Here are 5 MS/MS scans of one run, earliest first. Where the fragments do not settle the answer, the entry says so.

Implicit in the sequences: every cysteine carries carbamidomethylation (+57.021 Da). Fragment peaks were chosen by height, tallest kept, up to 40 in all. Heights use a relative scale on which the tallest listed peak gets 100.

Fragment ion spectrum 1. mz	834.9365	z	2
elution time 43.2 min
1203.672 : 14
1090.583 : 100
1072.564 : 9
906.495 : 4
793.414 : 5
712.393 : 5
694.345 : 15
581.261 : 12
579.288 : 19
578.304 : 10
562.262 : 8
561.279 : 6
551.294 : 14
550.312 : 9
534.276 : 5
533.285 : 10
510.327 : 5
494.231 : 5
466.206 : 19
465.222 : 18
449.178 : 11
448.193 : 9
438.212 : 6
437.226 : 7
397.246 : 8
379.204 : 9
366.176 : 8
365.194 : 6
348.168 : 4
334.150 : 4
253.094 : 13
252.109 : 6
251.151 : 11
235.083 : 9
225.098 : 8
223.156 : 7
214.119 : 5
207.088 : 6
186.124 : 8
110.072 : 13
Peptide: NVN[Deamidated]HLPSLVLSDTMK
Confidence in the match: fairly high, 95%
Lower-ranked matches: N[Deamidated]VNHLPSLVLSDTMK - very low, 5%
Annotation (first sequence):
y10: 1090.583
b5: 579.288
b4: 466.206
y6: 694.345
a5: 551.294
y11: 1203.672
internal N[Deamidated]H: 253.094
imm(H): 110.072
y5: 581.261
b4-NH3: 449.178
internal HL: 251.151
y10-H2O: 1072.564
y3: 379.204
b4-H2O: 448.193
a2: 186.124
internal N[Deamidated]HL: 366.176
b5-NH3: 562.262
internal PSLV: 397.246
internal N[Deamidated]H-CO: 225.098
internal HL-CO: 223.156
b5-H2O: 561.279
a4: 438.212
y7: 793.414
y4: 494.231
internal PSLVL: 510.327
b2: 214.119
y8: 906.495

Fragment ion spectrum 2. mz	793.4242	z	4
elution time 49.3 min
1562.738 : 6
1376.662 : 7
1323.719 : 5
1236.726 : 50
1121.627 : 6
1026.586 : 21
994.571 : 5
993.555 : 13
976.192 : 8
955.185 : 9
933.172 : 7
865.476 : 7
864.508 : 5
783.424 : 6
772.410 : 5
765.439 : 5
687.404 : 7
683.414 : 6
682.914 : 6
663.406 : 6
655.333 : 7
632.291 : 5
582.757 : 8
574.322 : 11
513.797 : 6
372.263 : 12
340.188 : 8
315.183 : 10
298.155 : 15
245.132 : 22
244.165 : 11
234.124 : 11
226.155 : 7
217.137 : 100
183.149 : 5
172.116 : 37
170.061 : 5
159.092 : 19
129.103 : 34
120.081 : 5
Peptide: MIESMSRPSM[Oxidation]ELVLWKPLPELLSDKPK
Confidence in the match: low, 50%
Lower-ranked matches: MIESM[Oxidation]SRPSMELVLWKPLPELLSDKPK - low, 40%
Annotation (first sequence):
a2: 217.137
y11: 1236.726
y1-H2O: 129.103
b2: 245.132
y9: 1026.586
imm(W): 159.092
y3: 372.263
y5: 574.322
y2: 244.165
internal WK: 315.183
y25(3+): 976.192
internal LPE: 340.188
y6: 687.404
y2-H2O: 226.155
internal PELLSD: 655.333
y24(3+): 933.172
y9(2+): 513.797
y12(2+)+i: 683.414
y12(2+): 682.914
internal PLPELL: 663.406
y17-NH3(2+): 994.571

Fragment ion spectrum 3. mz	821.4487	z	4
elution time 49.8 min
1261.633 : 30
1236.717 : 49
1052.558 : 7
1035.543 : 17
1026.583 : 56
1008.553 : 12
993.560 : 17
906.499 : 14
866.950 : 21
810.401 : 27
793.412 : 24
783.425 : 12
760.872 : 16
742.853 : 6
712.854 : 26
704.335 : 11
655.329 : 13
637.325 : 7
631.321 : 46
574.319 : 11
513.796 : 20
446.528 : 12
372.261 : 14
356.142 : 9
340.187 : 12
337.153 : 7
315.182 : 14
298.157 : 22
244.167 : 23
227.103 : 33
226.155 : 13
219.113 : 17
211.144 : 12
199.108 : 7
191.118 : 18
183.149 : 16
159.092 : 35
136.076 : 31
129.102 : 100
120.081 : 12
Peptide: KMIESMSRPSMELVLWKPLPELLSDKPK
Confidence in the match: fairly high, 90%
Annotation:
y1-H2O: 129.102
y9: 1026.583
y11: 1236.717
imm(W): 159.092
b14(2+): 810.401
y2: 244.167
b15(2+): 866.950
y9(2+): 513.796
b13(2+): 760.872
y3: 372.261
internal PELLSD: 655.329
y2-H2O: 226.155
y26(3+): 1008.553
internal LPE: 340.187
y5: 574.319
b12(2+): 704.335

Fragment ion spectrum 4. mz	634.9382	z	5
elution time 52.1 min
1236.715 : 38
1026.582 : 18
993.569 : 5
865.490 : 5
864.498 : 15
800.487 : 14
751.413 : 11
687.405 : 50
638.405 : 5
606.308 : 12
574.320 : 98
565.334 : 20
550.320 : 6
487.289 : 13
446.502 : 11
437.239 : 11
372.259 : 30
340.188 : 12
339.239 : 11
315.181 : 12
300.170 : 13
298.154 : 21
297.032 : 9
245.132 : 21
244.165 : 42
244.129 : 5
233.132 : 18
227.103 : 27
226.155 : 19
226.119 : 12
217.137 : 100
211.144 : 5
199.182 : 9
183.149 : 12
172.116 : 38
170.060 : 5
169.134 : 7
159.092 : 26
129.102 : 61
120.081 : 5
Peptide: MIESMSRPSM[Oxidation]ELVLWKPLPELLSDKPK
Confidence in the match: low, 50%
Lower-ranked matches: MIESM[Oxidation]SRPSMELVLWKPLPELLSDKPK - low, 40%
Annotation (first sequence):
a2: 217.137
y5: 574.320
y1-H2O: 129.102
y6: 687.405
y2: 244.165
y11: 1236.715
y3: 372.259
internal PE: 227.103
imm(W): 159.092
b2: 245.132
y2-H2O: 226.155
y9: 1026.582
y7: 800.487
internal LW: 300.170
y4: 487.289
internal WK: 315.181
internal PL-CO: 183.149
internal LPE: 340.188
internal PLPE: 437.239
internal KPL: 339.239
internal PLPEL: 550.320
internal DK: 244.129
internal PL: 211.144

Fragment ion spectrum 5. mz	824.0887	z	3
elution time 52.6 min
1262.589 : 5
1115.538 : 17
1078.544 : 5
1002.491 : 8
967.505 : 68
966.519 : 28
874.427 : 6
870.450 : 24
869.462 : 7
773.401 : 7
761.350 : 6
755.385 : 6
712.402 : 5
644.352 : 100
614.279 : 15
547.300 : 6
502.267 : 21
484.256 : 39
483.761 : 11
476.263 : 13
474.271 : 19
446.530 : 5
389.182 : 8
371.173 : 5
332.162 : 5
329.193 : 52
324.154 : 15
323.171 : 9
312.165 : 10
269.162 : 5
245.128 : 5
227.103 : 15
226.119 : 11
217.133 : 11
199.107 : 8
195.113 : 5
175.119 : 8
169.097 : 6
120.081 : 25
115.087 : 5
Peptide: PFSGLPLSGGSDFLQPPQ[Deamidated]PAFPGR
Confidence in the match: fairly high, 95%
Annotation:
y6: 644.352
y9: 967.505
y3: 329.193
y9(2+): 484.256
imm(F): 120.081
y8: 870.450
b5: 502.267
a5: 474.271
b12: 1115.538
internal PQ[Deamidated]: 227.103
internal PPQ[Deamidated]: 324.154
y4: 476.263
internal QP: 226.119
a2: 217.133
y3-NH3: 312.165
internal QPP: 323.171
y1: 175.119
internal PQ[Deamidated]-CO: 199.107
b4: 389.182
y7: 773.401
internal PA: 169.097
y5: 547.300
b2: 245.128
y10-NH3: 1078.544
b4-H2O: 371.173
b7: 712.402
internal PP: 195.113
b3: 332.162

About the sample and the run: The sample material stems from Homo sapiens. Enzyme: trypsin. Precursors were fragmented using HCD.